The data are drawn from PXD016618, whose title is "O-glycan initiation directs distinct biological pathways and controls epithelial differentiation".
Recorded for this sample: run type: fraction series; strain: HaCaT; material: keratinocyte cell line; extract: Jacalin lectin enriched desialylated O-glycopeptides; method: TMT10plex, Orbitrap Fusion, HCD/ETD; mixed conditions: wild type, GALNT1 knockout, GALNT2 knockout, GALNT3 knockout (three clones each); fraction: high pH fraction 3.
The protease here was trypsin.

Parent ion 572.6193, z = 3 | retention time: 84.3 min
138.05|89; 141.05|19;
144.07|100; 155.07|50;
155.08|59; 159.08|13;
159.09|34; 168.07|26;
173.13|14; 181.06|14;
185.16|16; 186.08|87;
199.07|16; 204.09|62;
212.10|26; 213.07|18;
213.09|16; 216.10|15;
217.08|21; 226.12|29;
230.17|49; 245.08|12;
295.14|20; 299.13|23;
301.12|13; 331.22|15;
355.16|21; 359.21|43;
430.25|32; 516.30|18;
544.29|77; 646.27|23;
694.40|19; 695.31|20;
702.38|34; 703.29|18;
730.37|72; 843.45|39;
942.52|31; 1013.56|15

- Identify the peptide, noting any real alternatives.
  [TMT6plex]-EANWLVAGPGAETGD
Match confidence: 0.99

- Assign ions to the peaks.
  immonium W = 159.09, internal GPG = 212.10, internal AGP = 226.12, cleaved tag = 230.17, a1 = 331.22, internal PGAE = 355.16, b1 = 359.21, b2 = 430.25, a3 = 516.30, b3 = 544.29, y7 = 646.27, a4 = 702.38, y8 = 703.29, b4 = 730.37, b5 = 843.45, b6 = 942.52, b7 = 1013.56

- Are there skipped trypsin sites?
  Missed cleavages: none.

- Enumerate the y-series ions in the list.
  y7 and y8.

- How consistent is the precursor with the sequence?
  The calculated value is m/z 572.6194, and the resulting error is -0.3 ppm.